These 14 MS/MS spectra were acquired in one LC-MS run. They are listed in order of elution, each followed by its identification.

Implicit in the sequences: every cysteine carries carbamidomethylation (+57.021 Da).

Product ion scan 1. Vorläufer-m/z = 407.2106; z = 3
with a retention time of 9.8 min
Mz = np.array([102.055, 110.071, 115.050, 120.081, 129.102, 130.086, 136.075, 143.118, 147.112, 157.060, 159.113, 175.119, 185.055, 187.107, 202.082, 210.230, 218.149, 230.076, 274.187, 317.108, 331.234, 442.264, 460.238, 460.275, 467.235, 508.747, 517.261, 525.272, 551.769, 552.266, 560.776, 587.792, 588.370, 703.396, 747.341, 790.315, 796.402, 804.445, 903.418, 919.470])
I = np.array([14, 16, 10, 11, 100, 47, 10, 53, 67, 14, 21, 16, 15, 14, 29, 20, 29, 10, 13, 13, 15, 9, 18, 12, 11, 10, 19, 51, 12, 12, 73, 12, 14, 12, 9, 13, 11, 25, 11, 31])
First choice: VSNDTDKELAK 99%
Modified residues: none | Explained intensity: 67% | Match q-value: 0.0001
Ions assigned:
  102.055 immonium E
  129.102 y1-H2O
  130.086 y1-NH3
  147.112 y1
  159.113 a2
  187.107 b2
  202.082 SN internal
  218.149 y2
  230.076 ND internal
  317.108 SND internal
  331.234 y3
  442.264 y4-H2O
  460.238 y8 2+
  460.275 y4
  508.747 y9-NH3 2+
  517.261 y9 2+
  551.769 y10-H2O 2+
  552.266 y10-NH3 2+
  560.776 y10 2+
  588.370 y5
  703.396 y6
  804.445 y7
  919.470 y8

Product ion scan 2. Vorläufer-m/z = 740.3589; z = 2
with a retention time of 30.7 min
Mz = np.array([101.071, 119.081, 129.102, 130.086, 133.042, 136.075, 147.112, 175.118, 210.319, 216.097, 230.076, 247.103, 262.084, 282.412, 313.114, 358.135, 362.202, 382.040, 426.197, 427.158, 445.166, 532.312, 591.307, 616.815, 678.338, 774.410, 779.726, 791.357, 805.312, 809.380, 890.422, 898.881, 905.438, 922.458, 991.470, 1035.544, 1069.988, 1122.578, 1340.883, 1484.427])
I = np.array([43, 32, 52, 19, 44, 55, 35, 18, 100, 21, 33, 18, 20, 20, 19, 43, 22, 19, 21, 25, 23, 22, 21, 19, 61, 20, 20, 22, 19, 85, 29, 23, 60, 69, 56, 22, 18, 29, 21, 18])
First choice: NDQSLIMSTNTQK 99%
Modified residues: none | Explained intensity: 50% | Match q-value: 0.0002
Ions assigned:
  101.071 immonium Q
  129.102 y1-H2O
  130.086 y1-NH3
  147.112 y1
  216.097 QS internal
  230.076 b2
  358.135 b3
  427.158 b4-H2O
  445.166 b4
  591.307 y5
  616.815 y11-H2O 2+
  678.338 y6
  809.380 y7
  905.438 y8-NH3
  922.458 y8
  1035.544 y9
  1122.578 y10

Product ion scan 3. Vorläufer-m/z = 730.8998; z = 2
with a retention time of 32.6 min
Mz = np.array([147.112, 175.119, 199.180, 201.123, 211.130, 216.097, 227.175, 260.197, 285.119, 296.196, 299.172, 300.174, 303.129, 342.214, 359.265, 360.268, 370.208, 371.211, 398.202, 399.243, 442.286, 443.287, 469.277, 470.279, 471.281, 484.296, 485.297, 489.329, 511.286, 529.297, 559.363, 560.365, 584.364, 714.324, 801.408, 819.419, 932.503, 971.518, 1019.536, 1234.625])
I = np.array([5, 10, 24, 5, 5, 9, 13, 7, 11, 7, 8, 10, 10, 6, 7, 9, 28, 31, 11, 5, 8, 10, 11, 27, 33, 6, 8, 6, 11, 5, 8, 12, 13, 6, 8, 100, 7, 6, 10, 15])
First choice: IISQSIPGTTGTTGK 90%
Modified residues: none | Explained intensity: 42% | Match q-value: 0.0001
Ions assigned:
  147.112 y1
  199.180 a2
  227.175 b2
  285.119 SQS-H2O internal
  296.196 b3-H2O
  303.129 SQS internal
  511.286 b5-H2O
  529.297 b5
  801.408 y9-H2O
  819.419 y9
  932.503 y10
  1019.536 y11
  1234.625 y13

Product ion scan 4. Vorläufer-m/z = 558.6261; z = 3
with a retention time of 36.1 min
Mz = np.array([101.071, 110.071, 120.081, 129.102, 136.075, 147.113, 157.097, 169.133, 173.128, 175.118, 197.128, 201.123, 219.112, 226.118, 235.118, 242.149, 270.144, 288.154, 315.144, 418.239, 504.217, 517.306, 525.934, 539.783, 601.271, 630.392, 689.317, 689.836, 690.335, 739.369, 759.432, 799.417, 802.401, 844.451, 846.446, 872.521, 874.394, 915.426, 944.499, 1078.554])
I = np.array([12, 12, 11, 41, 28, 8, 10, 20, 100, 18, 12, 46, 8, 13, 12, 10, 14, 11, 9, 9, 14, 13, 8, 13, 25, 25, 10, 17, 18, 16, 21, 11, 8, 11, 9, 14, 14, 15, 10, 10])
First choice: VPVGDQPHDIEAQIR 90%
Modified residues: none | Explained intensity: 23% | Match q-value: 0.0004
Ions assigned:
  101.071 immonium Q
  110.071 immonium H
  169.133 a2
  175.118 y1
  197.128 b2
  539.783 y9 2+
  689.836 y12 2+
  690.335 y12 2+ iso1
  739.369 y13 2+
  844.451 y7
  1078.554 y9

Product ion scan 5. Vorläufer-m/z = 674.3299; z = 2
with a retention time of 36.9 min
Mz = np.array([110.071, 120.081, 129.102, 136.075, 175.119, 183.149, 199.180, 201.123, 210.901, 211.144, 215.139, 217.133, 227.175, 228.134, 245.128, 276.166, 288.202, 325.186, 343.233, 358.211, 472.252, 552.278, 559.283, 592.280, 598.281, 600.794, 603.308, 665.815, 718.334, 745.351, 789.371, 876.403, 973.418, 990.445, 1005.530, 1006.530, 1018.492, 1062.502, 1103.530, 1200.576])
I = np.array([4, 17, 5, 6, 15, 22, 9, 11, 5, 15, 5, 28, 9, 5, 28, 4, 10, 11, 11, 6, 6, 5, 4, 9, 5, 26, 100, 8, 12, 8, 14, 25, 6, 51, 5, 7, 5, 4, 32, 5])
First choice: FPLNSADPTTER 99%
Modified residues: none | Explained intensity: 81% | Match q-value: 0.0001
Ions assigned:
  120.081 immonium F
  175.119 y1
  183.149 PL-CO internal
  211.144 PL internal
  217.133 a2
  228.134 LN internal
  245.128 b2
  325.186 PLN internal
  358.211 b3
  472.252 b4
  559.283 b5
  592.280 y11-NH3 2+
  598.281 PLNSAD internal
  600.794 y11 2+
  603.308 y5
  665.815 precursor-NH3 2+
  718.334 y6
  745.351 b7
  789.371 y7
  876.403 y8
  973.418 y9-NH3
  990.445 y9
  1103.530 y10
  1200.576 y11

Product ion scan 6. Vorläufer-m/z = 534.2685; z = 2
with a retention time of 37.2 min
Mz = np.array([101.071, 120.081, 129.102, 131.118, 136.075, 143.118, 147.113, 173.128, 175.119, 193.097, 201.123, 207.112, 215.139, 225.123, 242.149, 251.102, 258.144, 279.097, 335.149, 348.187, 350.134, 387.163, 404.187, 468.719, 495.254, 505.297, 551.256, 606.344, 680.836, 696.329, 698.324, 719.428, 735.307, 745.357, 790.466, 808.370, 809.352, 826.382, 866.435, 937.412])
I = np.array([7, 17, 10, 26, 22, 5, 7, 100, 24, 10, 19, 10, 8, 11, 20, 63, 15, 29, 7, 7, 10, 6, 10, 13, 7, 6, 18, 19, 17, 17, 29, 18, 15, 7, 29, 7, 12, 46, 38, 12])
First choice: LQQFFNDR 99%
Modified residues: none | Explained intensity: 31% | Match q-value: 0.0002
Ions assigned:
  101.071 immonium Q
  120.081 immonium F
  175.119 y1
  225.123 b2-NH3
  242.149 b2
  387.163 y3-NH3
  404.187 y3
  468.719 y7-H2O 2+
  551.256 y4
  698.324 y5
  808.370 y6-H2O
  809.352 y6-NH3
  826.382 y6
  937.412 y7-NH3
Probable co-eluting peptide: SIGLSNFNSK [z=2] - y1 147.113, b2 201.123, b3 258.144, y3 348.187, y4 495.254, y6 696.329, y8 866.435

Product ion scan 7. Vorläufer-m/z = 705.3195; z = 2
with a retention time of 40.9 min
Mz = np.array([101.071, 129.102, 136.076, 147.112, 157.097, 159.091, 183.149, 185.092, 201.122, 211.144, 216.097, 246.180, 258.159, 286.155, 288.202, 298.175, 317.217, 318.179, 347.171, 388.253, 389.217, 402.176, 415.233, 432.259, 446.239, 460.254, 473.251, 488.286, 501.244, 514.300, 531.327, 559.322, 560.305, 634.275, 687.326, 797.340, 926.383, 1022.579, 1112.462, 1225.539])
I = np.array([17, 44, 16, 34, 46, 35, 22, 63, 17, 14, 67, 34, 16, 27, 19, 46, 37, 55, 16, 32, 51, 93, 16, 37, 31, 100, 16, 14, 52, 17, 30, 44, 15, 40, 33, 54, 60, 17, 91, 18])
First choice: SPIWEYSNDNGK 99%
Modified residues: none | Explained intensity: 41% | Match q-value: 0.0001
Ions assigned:
  129.102 y1-H2O
  136.076 immonium Y
  147.112 y1
  157.097 a2
  159.091 immonium W
  185.092 b2
  298.175 b3
  318.179 y3
  634.275 y6
  797.340 y7
  926.383 y8
  1112.462 y9
  1225.539 y10

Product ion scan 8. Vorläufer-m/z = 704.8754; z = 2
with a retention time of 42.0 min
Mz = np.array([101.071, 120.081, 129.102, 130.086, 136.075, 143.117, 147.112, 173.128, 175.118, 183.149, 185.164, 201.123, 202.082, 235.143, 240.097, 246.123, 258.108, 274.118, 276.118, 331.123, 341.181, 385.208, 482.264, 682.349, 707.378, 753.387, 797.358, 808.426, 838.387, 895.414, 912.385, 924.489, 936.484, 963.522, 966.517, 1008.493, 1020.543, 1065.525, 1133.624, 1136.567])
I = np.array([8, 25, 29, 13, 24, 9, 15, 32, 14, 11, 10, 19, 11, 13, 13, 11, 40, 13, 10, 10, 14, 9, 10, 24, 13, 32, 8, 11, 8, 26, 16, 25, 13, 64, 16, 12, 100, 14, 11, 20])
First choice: TSSIGPIATATYAR 90%
Modified residues: none | Explained intensity: 49% | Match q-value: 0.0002
Ions assigned:
  136.075 immonium Y
  173.128 SI-CO internal
  175.118 y1
  201.123 SI internal
  258.108 b3-H2O
  276.118 b3
  482.264 y9 2+
  682.349 y6
  753.387 y7
  963.522 y9
  1020.543 y10
  1133.624 y11

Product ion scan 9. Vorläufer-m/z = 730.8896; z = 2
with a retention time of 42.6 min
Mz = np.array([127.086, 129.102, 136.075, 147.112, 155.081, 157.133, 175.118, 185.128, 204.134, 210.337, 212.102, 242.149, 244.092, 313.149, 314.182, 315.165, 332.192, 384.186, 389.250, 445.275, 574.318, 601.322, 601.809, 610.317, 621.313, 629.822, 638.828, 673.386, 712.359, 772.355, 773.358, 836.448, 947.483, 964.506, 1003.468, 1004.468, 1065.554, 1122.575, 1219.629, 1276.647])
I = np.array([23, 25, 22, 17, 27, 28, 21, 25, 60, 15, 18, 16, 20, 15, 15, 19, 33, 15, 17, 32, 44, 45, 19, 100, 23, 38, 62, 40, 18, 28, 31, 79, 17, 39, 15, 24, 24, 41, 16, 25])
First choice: LAGPGTQYVELQGK 99%
Modified residues: none | Explained intensity: 78% | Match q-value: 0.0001
Ions assigned:
  127.086 GP-CO internal
  129.102 y1-H2O
  136.075 immonium Y
  147.112 y1
  155.081 GP internal
  157.133 a2
  185.128 b2
  204.134 y2
  212.102 GPG internal
  242.149 b3
  313.149 GPGT internal
  314.182 y3-H2O
  315.165 y3-NH3
  332.192 y3
  384.186 PGTQ internal
  445.275 y4
  574.318 y5
  601.809 y11-NH3 2+
  610.317 y11 2+
  629.822 y12-H2O 2+
  638.828 y12 2+
  673.386 y6
  836.448 y7
  947.483 y8-NH3
  964.506 y8
  1065.554 y9
  1122.575 y10
  1219.629 y11
  1276.647 y12

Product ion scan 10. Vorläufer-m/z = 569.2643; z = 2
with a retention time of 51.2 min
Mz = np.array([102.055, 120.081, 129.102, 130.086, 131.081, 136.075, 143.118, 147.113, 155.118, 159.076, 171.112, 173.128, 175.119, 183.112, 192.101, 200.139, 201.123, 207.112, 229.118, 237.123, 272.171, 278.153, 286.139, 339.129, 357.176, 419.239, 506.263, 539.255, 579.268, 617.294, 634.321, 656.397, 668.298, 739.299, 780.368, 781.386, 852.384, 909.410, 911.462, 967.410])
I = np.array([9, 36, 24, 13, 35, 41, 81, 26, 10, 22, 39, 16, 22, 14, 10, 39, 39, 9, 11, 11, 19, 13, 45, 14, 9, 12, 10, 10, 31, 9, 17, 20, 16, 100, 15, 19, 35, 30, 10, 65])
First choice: (-17.03)-QSASFQEVMK 99%
Modified residues: cyclisation to pyroglutamate on the N-terminus | Explained intensity: 19% | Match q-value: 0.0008
Ions assigned:
  102.055 immonium E
  120.081 immonium F
  129.102 y1-H2O
  130.086 y1-NH3
  147.113 y1
  278.153 y2
  339.129 b4-H2O
  506.263 y4
  617.294 y5-NH3
  634.321 y5
  781.386 y6

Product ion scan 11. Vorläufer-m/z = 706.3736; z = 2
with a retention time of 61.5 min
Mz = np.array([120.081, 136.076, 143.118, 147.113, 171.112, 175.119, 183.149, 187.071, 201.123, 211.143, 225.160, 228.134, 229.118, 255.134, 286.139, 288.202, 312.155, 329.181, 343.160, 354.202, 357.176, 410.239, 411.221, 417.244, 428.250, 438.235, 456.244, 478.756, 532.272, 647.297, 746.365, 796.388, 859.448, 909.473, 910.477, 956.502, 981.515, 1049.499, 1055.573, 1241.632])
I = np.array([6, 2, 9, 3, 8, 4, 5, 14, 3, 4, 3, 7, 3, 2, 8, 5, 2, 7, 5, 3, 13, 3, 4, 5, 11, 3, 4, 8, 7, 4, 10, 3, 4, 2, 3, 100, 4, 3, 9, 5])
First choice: GLGEVPIVDDELR 99%
Modified residues: none | Explained intensity: 84% | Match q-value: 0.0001
Ions assigned:
  143.118 a2
  171.112 b2
  175.119 y1
  183.149 PI-CO internal
  187.071 GE internal
  201.123 EV-CO internal
  211.143 PI internal
  228.134 b3
  229.118 EV internal
  286.139 GEV internal
  288.202 y2
  329.181 a4
  357.176 b4
  417.244 y3
  428.250 a5
  438.235 b5-H2O
  456.244 b5
  478.756 y8 2+
  532.272 y4
  647.297 y5
  746.365 y6
  859.448 y7
  956.502 y8
  1055.573 y9
  1241.632 y11

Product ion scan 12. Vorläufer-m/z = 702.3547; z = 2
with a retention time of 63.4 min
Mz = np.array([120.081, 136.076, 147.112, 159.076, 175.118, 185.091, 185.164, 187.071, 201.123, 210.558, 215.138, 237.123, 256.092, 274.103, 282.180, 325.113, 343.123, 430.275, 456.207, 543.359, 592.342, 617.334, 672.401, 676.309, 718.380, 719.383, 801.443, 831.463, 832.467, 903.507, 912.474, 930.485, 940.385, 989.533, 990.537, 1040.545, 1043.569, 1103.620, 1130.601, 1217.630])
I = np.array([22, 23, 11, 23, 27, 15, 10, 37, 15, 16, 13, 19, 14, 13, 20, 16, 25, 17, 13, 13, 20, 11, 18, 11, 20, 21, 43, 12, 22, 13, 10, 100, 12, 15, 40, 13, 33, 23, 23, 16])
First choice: DASSIEEELALAR 99%
Modified residues: none | Explained intensity: 53% | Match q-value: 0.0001
Ions assigned:
  159.076 a2
  175.118 y1
  187.071 b2
  201.123 SI internal
  256.092 b3-H2O
  274.103 b3
  343.123 b4-H2O
  430.275 y4
  456.207 b5-H2O
  543.359 y5
  672.401 y6
  801.443 y7
  912.474 y8-H2O
  930.485 y8
  1043.569 y9
  1130.601 y10
  1217.630 y11

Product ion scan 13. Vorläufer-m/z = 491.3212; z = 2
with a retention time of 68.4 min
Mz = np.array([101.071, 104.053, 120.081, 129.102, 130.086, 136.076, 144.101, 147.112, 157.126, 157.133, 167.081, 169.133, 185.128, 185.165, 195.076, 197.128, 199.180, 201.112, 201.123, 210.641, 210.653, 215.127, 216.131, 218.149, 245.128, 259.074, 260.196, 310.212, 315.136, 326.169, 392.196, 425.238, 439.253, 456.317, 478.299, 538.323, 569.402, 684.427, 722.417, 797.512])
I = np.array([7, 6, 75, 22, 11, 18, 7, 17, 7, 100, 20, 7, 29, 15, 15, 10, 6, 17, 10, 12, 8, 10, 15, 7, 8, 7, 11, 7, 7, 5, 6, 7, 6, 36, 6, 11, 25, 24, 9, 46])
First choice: AILDLPVLK 99%
Modified residues: none | Explained intensity: 54% | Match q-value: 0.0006
Ions assigned:
  129.102 y1-H2O
  130.086 y1-NH3
  147.112 y1
  157.133 a2
  169.133 PV-CO internal
  185.128 b2
  197.128 PV internal
  260.196 y2
  310.212 LPV internal
  326.169 DLP internal
  425.238 DLPV internal
  439.253 LDLP internal
  456.317 y4
  569.402 y5
  684.427 y6
  797.512 y7

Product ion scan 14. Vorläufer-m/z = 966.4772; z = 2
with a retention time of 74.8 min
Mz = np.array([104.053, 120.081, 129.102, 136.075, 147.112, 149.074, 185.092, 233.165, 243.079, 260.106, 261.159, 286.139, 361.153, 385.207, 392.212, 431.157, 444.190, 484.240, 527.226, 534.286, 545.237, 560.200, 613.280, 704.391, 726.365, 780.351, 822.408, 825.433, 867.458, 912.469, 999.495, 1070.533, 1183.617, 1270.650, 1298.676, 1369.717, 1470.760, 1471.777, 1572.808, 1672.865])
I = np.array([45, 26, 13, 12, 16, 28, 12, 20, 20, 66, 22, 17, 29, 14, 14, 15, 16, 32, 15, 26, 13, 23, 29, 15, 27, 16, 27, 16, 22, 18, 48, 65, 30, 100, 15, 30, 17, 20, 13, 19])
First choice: LFFGSNDGNIYAVAASTGK 90%
Modified residues: none | Explained intensity: 18% | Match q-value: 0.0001
Ions assigned:
  120.081 immonium F
  129.102 y1-H2O
  136.075 immonium Y
  147.112 y1
  233.165 a2
  261.159 b2
  392.212 y4
  534.286 y6
  704.391 y8
  867.458 y9

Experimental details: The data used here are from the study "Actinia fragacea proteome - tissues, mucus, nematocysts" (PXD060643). Biological source: Actinia fragacea. Conditions of this sample: material: nematocysts; extract: SDT buffer protein extract, trypsin digest. Digestion protease: trypsin. Acquisition was done on Q Exactive HF.